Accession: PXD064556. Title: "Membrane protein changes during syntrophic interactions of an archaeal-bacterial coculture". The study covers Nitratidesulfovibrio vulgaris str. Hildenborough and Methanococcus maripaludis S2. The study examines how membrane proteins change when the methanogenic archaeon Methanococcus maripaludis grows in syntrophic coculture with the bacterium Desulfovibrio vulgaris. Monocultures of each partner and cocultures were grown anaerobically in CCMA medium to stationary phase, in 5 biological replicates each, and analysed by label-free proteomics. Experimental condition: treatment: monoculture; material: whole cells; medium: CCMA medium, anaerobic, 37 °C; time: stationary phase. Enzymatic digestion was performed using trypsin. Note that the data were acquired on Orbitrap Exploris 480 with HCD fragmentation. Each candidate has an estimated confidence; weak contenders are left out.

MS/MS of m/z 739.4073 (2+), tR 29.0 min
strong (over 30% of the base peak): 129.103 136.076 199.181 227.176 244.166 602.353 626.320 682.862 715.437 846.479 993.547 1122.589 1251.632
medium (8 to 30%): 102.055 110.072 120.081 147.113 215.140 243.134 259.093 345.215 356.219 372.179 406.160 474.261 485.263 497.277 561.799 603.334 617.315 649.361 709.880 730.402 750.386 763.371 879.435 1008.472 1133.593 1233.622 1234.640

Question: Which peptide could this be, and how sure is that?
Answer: LLEEFMIKETPK, firm, 99%

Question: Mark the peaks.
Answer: y1 = 147.11, y2 = 244.17, y3 = 345.22, y4 = 474.26, y5 = 602.35, y6 = 715.44, y7 = 846.48, y8 = 993.55, y8++ = 497.28, y9 = 1122.59, y9++ = 561.80, y10 = 1251.63, y10++ = 626.32, y11++ = 682.86, b2 = 227.18, b3 = 356.22, b4 = 485.26, b6 = 763.37, b9 = 1133.59, b10 = 1234.64, y1-H2O = 129.10, y10-H2O = 1233.62, y10-H2O++ = 617.32, a2 = 199.18, parent-H2O++ = 730.40, internal LE-CO = 215.14, internal LE = 243.13, internal EE = 259.09, internal LEE = 372.18, internal EEF = 406.16, immonium E = 102.06, immonium F = 120.08

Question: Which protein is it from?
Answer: Energy-converting hydrogenase A subunit G (ehaG, Q6LX98, Methanococcus maripaludis), residues 97 to 108.

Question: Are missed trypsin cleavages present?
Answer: 1, C-terminal to K8.

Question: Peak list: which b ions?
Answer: b2, b3, b4, b6, b9 and b10.

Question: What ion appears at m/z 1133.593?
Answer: m/z 1133.593 corresponds to b9, i.e. the first 9 residues (LLEEFMIKE), charge 1+.